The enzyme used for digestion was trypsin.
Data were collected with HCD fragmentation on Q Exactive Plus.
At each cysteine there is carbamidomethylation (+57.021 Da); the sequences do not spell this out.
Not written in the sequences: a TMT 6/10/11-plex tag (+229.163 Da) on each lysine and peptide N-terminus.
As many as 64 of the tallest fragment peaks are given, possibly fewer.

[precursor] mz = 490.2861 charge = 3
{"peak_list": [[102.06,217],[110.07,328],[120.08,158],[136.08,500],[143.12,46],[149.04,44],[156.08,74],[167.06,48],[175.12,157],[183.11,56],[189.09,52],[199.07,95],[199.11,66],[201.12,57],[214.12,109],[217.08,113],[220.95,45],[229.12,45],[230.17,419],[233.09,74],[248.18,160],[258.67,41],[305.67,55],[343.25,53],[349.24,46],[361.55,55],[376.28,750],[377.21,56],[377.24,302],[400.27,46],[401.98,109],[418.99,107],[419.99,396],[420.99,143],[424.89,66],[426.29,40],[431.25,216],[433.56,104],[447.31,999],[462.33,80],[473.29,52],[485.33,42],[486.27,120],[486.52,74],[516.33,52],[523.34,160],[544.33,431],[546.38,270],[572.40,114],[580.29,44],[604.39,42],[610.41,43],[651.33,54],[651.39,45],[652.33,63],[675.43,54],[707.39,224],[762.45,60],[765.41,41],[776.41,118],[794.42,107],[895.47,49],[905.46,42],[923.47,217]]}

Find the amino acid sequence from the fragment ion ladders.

Neutral mass 1467.836 Da (precursor m/z 490.2861, 3+).

The y ions, taken from the C-terminus, build up from water plus a proton (19.018):
y1 376.28: +357.26 = K(+229.16)
y2 447.31: +71.03 = A
y3 546.38: +99.07 = V
y4 675.43: +129.05 = E
y5 762.45: +87.02 = S
MH+ minus the last y ion: 706.39 = a gap, not read here

Stepping through the b ions from the N-terminus, beginning from a proton (1.007):
b2 431.25: +430.24 = perhaps N + S, after taking off the terminal +229.16 (order unknown)
b3 544.33: +113.08 = L/I
b4 707.39: +163.06 = Y
b5 794.42: +87.03 = S
b6 923.47: +129.05 = E
Whole peptide (MH+, less water) minus the last b ion: 527.36 = a gap, not read here

That gives [430.24 Da]LYSEVAK; these steps do not settle the rest. Any L could be I.

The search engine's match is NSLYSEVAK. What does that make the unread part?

[+229.1629]-NS weighs 430.238, for the gap of 430.24.
Total: 1467.834 Da calculated, 1467.836 Da from the precursor.

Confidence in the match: very strong
Matched peaks:
immonium E	102.06
immonium Y	136.08
int(SL-18)	183.11
int(SE-28)	189.09
int(SE-18)	199.07
int(SL)	201.12
int(SE)	217.08
int(EV)	229.12
cleaved tag	230.17
y1	376.28
b2	431.25
y2	447.31
a3	516.33
b3	544.33
y3	546.38
y4	675.43
b4	707.39
y5	762.45
b5-18	776.41
b5	794.42
a6	895.47
b6-18	905.46
b6	923.47